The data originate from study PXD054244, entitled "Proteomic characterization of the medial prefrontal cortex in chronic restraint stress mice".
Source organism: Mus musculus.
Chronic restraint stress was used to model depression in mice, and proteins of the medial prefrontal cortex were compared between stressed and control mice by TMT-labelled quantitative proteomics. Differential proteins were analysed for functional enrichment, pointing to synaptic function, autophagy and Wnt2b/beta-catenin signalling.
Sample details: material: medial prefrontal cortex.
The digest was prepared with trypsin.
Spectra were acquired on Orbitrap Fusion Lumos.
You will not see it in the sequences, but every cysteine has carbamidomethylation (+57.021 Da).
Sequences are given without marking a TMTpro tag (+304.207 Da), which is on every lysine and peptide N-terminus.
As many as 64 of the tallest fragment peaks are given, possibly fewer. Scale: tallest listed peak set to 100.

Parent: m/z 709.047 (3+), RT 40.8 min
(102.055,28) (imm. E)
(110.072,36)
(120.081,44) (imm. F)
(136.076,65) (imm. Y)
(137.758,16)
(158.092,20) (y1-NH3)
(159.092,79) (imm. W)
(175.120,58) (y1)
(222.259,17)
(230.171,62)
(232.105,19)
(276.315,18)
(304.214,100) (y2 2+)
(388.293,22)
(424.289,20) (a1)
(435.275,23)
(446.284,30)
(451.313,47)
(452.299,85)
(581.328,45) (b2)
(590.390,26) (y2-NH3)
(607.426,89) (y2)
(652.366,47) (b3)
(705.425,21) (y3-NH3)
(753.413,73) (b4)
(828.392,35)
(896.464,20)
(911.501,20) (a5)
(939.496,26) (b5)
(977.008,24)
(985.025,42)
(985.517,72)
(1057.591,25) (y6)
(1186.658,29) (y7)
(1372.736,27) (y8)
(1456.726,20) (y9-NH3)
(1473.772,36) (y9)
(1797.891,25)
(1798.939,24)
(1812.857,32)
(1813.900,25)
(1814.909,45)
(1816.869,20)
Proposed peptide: FEATWETAYDKR (confident, 99%)
Mods: only the fixed ones; Chemical formula: C85[13C]14H147N19[15N]4O28; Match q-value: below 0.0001; Organism: Mus musculus; Precursor neutral mass: 2124.119 Da; Stretches of unproven order: F1-E2, T7-D10